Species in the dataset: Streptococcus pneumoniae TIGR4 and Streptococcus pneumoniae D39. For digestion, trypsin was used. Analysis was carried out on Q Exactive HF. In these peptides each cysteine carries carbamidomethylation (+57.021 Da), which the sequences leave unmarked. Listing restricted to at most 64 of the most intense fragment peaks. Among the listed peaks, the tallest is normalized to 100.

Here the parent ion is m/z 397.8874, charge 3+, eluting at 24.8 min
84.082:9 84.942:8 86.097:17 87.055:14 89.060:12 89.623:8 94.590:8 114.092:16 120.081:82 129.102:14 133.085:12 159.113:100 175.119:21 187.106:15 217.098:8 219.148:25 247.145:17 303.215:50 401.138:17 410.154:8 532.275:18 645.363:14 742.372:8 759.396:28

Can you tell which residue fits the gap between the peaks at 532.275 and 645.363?
The separation is 113.088, consistent with leucine or isoleucine (L/I) at residue mass 113.084.

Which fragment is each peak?
y1+ +R	175.119
y2+ +K	303.215
y4+ +ND	532.275
y5+ +I	645.363
y6+ +N	759.396
b2+ +SV	187.106
y6-NH3+	742.372
a2+	159.113
immonium K-NH3	84.082
immonium L/I	86.097
immonium N	87.055
immonium F	120.081

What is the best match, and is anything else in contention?
  SVVFNINDKR - 99%